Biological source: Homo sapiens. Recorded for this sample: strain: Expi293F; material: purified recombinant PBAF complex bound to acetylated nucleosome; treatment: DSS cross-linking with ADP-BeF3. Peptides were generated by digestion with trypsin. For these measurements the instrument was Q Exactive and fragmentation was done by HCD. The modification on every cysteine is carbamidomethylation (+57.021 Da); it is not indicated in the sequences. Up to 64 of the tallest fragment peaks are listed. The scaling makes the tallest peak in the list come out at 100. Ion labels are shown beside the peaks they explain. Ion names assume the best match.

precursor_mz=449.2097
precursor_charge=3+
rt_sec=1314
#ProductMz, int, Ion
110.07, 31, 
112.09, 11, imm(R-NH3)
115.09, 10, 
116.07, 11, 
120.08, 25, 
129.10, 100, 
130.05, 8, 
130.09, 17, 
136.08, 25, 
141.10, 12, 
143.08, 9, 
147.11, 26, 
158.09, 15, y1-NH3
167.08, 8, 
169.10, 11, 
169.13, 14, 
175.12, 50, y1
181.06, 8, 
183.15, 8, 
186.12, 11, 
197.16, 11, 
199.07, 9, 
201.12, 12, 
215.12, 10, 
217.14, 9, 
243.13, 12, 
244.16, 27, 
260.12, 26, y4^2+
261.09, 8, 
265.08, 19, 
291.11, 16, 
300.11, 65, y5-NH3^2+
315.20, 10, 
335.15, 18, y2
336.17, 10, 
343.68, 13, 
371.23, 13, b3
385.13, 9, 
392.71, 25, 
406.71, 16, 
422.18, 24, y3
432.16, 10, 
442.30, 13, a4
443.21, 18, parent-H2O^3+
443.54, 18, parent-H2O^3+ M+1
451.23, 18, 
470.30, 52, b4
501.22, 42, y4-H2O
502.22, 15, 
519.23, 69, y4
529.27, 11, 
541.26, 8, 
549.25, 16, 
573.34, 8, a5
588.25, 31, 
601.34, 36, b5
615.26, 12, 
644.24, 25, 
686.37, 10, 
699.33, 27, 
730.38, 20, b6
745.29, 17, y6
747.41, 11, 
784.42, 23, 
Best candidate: KIEVMEN[-17.0265]PSCR (prob. 0.90)
Mods: ammonia loss on N7; Chemical formula: C55H92N16O19S2; Theoretical neutral mass: 1344.6166 Da; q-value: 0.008; From protein: AT-rich interactive domain-containing protein 2 (ARID2, Q68CP9); Precursor neutral mass: 1344.607 Da